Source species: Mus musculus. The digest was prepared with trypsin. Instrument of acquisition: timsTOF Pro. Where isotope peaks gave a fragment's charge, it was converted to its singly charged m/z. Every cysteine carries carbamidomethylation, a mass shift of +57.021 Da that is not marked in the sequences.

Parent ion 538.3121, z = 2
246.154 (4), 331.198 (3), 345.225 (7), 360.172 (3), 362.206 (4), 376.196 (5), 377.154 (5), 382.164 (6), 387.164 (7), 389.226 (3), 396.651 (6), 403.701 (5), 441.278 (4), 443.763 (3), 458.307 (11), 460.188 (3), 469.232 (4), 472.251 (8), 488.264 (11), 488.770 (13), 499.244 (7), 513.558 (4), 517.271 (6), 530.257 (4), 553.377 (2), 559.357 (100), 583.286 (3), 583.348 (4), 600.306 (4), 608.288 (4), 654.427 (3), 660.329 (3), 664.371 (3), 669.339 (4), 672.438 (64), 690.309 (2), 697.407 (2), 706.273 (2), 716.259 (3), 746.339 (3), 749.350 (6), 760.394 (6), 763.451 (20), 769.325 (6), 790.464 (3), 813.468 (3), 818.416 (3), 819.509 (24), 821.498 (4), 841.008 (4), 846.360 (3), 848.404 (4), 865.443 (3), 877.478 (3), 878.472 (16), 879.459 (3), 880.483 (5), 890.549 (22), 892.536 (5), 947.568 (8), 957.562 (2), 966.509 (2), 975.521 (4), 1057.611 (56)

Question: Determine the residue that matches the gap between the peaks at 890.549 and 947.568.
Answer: Subtraction gives 57.019, which matches the residue mass of glycine (G) (57.021).

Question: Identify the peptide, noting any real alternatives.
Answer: QGAFITLVAR
Estimated probability: 0.99
Competing matches: nothing close

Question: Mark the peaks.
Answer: 559.357 y5 | 672.438 y6 | 819.509 y7 | 890.549 y8 | 458.307 y4 | 947.568 y9 | 387.164 b4-NH3 | 345.225 y3 | 517.271 b5 | 600.306 b6-H2O | 441.278 y4-NH3 | 246.154 y2 | 362.206 int FIT | 654.427 y6-H2O

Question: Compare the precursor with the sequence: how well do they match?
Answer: Error -8.3 ppm vs. calculated m/z 538.3166.

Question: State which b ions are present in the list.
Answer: b5.

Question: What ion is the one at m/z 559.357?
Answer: Peak m/z 559.357 -> y5: the last 5 residues (TLVAR), charge 1+.

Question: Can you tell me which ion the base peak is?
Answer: The identity of the m/z 559.357 peak is y5: the last 5 residues (TLVAR), charge 1+.